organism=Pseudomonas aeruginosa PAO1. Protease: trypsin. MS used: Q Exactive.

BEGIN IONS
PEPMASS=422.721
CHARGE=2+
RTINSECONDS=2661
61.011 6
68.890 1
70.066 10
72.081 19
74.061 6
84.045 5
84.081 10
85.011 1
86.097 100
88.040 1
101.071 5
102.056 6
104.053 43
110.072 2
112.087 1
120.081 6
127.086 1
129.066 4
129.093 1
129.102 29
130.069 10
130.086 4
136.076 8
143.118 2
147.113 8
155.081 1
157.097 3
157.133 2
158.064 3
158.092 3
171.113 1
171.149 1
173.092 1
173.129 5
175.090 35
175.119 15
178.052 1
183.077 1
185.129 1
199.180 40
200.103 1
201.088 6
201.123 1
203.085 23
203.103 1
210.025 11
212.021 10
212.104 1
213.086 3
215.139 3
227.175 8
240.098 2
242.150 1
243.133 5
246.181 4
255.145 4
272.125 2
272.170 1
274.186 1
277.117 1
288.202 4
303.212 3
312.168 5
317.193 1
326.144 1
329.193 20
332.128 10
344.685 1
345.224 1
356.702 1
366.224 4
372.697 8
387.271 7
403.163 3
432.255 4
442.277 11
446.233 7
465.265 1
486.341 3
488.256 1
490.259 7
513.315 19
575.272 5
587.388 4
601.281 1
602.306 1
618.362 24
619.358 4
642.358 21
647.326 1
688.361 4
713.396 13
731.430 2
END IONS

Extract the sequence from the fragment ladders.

Precursor at m/z 422.721 and 2+, hence neutral mass 843.427 Da.

In the y series, reading runs from the C-terminus and begins at water plus a proton (19.018):
y1 175.119: +156.101 = R
y2 272.170: +97.051 = P
y3 329.193: +57.023 = G
y4 442.277: +113.084 = L/I
y5 513.315: +71.038 = A
y6 642.358: +129.043 = E
y7 713.396: +71.038 = A
Difference between MH+ and the last y ion: 131.04 = M

With a proton (1.007) as the starting point, the b ladder from the N-terminus reads:
b2 203.085: +202.078 = tentatively A + M, or D + S, or T + T, order unknown
b3 332.128: +129.043 = E
b4 403.163: +71.035 = A

The peptide MAEAIGPR is the match, with a theoretical mass of 843.427 Da. The ladders do not distinguish L from I.

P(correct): 99%
What each peak is: 70.066 immonium P, 84.045 immonium E-H2O, 86.097 immonium L/I, 102.056 immonium E, 104.053 immonium M, 112.087 immonium R-NH3, 127.086 int. GP-CO, 143.118 int. IG-CO, 155.081 int. GP, 157.133 int. AI-CO, 158.092 y1-NH3, 171.113 int. IG, 173.092 int. AE-CO, 175.090 a2, 175.119 y1, 183.077 int. AE-H2O, 185.129 int. AI, 201.088 int. AE, 203.085 b2, 242.150 int. AIG, 255.145 y2-NH3, 272.125 int. AEA, 272.170 y2, 312.168 y3-NH3, 329.193 y3, 332.128 b3, 403.163 b4, 442.277 y4, 513.315 y5, 642.358 y6, 713.396 y7